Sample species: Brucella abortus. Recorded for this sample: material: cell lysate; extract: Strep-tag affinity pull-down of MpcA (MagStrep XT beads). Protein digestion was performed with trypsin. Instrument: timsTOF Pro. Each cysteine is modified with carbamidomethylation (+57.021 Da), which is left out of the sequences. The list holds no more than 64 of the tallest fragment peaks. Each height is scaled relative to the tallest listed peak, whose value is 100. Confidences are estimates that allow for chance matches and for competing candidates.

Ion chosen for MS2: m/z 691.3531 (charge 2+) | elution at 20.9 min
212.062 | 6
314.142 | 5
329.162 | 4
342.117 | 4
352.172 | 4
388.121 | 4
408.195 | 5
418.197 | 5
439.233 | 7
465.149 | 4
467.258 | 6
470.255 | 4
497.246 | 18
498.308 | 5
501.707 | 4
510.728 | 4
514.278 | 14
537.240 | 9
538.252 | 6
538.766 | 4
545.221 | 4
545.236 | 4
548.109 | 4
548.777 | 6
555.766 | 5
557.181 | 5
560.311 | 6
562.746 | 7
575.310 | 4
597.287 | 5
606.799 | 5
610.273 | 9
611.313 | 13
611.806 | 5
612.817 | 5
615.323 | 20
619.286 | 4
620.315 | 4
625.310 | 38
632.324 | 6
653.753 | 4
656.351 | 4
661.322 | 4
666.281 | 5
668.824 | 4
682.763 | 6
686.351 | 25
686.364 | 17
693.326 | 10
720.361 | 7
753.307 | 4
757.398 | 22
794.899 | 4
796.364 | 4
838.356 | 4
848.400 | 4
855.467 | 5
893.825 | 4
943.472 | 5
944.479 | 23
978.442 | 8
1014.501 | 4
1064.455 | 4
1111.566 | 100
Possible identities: {"AAQPAWAATNPQR": 0.99}
Error: +1.3 ppm
Cleavages seen: 8 of 12
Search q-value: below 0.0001
Protein's organism: Brucella abortus
Measured neutral mass: 1380.692 Da
Order not shown by the fragments: N10-R13
Ions assigned:
mz,ion
329.16,internal AWA
439.23,b5
497.25,y4-NH3
514.28,y4
611.31,y11-H2O++
611.81,y11-NH3++
615.32,y5
620.32,y11++
625.31,b6
686.36,y6
757.40,y7
943.47,y8
1014.50,y9
1111.57,y10